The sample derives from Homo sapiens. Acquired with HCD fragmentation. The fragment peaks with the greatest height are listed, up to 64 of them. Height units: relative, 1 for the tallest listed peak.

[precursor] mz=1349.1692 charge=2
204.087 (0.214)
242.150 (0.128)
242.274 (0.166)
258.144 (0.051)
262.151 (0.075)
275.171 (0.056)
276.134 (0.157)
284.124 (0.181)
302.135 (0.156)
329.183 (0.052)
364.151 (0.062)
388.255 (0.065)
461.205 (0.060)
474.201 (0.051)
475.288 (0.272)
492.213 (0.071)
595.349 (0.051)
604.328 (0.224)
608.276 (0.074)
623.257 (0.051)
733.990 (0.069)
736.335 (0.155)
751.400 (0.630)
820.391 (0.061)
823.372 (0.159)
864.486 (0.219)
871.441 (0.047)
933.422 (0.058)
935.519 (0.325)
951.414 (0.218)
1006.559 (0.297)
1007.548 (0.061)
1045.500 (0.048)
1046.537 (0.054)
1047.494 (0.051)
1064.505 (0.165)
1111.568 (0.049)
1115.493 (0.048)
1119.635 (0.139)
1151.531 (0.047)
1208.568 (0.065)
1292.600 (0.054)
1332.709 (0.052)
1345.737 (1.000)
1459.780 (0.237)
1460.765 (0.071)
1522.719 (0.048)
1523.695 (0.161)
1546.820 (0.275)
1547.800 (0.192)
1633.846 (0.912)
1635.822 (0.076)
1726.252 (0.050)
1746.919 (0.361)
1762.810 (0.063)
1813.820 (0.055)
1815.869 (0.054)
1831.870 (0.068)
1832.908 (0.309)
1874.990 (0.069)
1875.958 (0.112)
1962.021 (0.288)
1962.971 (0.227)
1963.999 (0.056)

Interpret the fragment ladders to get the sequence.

The precursor at m/z 1349.1692 with charge 2+ has a neutral mass of 2696.324 Da.

Starting from water plus a proton (19.018), the y series reads from the C-terminus:
y2 275.171: +256.153 = a gap (could be K + Q, in either order)
y3 388.255: +113.084 = L/I
y4 475.288: +87.033 = S
y5 604.328: +129.040 = E
y6 751.400: +147.072 = F
y7 864.486: +113.086 = L/I
y8 935.519: +71.033 = A
y9 1006.559: +71.040 = A
y10 1119.635: +113.076 = L/I
y12 1345.737: +226.102 = a gap (could be E + P, in either order)
y13 1459.780: +114.043 = N
y14 1546.820: +87.040 = S
y15 1633.846: +87.026 = S
y16 1746.919: +113.073 = L/I
y17 1874.990: +128.071 = Q
y18 1962.021: +87.031 = S
From: last y ion; to: whole peptide (MH+); difference: 735.31 = an unresolved gap

b series | from N-terminus | start H+ (1.007):
b? 461.205: +460.198 = an unresolved gap
b? 608.276: +147.071 = F
b? 736.335: +128.059 = Q
b? 823.372: +87.037 = S
b? 951.414: +128.042 = Q
b? 1064.505: +113.091 = L/I
b? 1151.531: +87.026 = S
b? 1762.810: +611.279 = an unresolved gap

That gives <460.198>FQSQLSSN<226.102>LAALFESL<256.153>; these steps do not settle the rest. L is written for L/I.

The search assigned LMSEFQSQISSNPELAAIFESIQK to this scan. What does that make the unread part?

The gap of 460.198 is LMSE, calculated 460.199.
The gap of 226.102 is PE, calculated 226.095.
The gap of 256.153 is QK, calculated 256.154.
The whole peptide comes to 2696.337 Da, against 2696.324 measured.

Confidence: 0.90
Peak annotations: y2 275.171, y3 388.255, y4 475.288, y5 604.328, y6 751.400, y7 864.486, y8 935.519, y9 1006.559, y10 1119.635, y12 1345.737, y13 1459.780, y14 1546.820, y15 1633.846, y16 1746.919, y17 1874.990, y18 1962.021, b4 461.205, b5 608.276, b6 736.335, b7 823.372, b8 951.414, b9 1064.505, b10 1151.531, b16 1762.810, y2-NH3 258.144, b8-H2O 933.422, b9-NH3 1047.494, b17-H2O 1815.869, internal QI 242.150, internal FQ 276.134, internal SQI 329.183, internal SEF 364.151, internal SEFQ 492.213, internal PELAAI 595.349